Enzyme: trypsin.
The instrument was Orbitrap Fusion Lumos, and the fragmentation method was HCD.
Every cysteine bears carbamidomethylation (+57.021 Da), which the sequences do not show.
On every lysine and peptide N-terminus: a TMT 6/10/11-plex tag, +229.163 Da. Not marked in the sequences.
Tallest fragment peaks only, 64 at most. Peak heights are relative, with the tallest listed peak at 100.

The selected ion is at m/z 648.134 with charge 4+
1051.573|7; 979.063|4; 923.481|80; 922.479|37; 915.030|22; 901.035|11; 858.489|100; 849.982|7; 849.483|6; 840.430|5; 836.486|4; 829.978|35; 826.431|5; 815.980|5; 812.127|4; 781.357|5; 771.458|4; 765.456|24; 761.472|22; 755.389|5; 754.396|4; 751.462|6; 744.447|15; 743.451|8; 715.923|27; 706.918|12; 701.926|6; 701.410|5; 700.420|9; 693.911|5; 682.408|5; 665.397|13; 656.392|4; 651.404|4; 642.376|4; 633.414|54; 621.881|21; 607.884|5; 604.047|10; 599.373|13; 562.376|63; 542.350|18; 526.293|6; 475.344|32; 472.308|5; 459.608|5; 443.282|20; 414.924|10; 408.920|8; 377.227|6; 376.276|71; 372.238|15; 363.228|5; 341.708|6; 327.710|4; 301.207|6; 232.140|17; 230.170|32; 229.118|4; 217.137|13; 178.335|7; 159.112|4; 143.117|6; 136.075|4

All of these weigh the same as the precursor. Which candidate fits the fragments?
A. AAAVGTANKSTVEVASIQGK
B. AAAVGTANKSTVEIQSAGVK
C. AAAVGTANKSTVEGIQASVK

AAAVGTANKSTVEGIQASVK, choice C. Matches (b and y ions) = 15 for A, 14 for B and 19 for C.

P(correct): 99%
What each peak is:
229.118 int VE
230.170 intact tag
301.207 b1
376.276 y1
443.282 b3
472.308 int NK
475.344 y2
542.350 b4
562.376 y3
599.373 b5
621.881 b9++
633.414 y4
656.392 b10-H2O++
665.397 b10++
682.408 b6-H2O
700.420 b6
706.918 b11-H2O++
715.923 b11++
744.447 y5-NH3
761.472 y5
765.456 b12++
771.458 b7
829.978 b13++
849.483 b14-H2O++
849.982 b14-NH3++
858.489 b14++
901.035 y13-H2O++
915.030 b15++
979.063 b16++